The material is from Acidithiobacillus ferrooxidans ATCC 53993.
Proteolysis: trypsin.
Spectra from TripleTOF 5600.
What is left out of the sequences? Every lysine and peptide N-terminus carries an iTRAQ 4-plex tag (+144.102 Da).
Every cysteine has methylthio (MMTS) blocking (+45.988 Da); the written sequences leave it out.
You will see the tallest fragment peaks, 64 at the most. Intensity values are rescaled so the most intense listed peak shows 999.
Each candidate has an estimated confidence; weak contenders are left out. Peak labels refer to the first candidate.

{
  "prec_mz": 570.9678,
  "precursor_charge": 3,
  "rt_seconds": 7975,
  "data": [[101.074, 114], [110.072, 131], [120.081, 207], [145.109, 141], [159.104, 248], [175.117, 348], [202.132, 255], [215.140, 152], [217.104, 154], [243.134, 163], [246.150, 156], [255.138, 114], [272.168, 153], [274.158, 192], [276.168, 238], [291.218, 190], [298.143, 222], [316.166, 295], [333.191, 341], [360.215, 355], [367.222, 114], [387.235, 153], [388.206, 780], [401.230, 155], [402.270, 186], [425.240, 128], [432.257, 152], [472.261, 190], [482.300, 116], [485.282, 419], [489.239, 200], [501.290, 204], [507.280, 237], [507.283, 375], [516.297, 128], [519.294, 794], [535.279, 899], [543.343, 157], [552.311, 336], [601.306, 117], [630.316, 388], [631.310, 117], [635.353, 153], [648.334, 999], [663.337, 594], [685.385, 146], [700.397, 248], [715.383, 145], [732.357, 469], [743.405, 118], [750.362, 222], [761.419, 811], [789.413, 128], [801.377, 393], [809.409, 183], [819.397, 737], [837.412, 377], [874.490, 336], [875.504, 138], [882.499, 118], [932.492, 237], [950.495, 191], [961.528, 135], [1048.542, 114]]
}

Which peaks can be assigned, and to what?
175.117,y(1) +R
333.191,y(3) +AS
432.257,y(4) +V
519.294,y(5) +S
648.334,y(6) +E
761.419,y(7) +L
874.490,y(8) +L
961.528,y(9) +S
202.132,b(1) +G
388.206,b(2) +W
535.279,b(3) +F
663.337,b(4) +Q
750.362,b(5) +S
837.412,b(6) +S
950.495,b(7) +L
316.166,y(3)-NH3
630.316,y(6)-H2O
631.310,y(6)-NH3
743.405,y(7)-H2O
472.261,y(9)-H2O^2
732.357,b(5)-H2O
819.397,b(6)-H2O
932.492,b(7)-H2O
360.215,a(2)
507.283,a(3)
809.409,a(6)
215.140,int(LE-CO)
243.134,int(LE)
120.081,F immonium
145.109,intact tag

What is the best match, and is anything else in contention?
{"GWFQSSLLESVASR": "firm, 99%"}

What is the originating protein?
Isoleucine--tRNA ligase (ileS, A0A2W1K678), residues 571 to 584.

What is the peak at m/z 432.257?
You are looking at y(4) at m/z 432.257, which corresponds to the last 4 residues (VASR), charge 1+.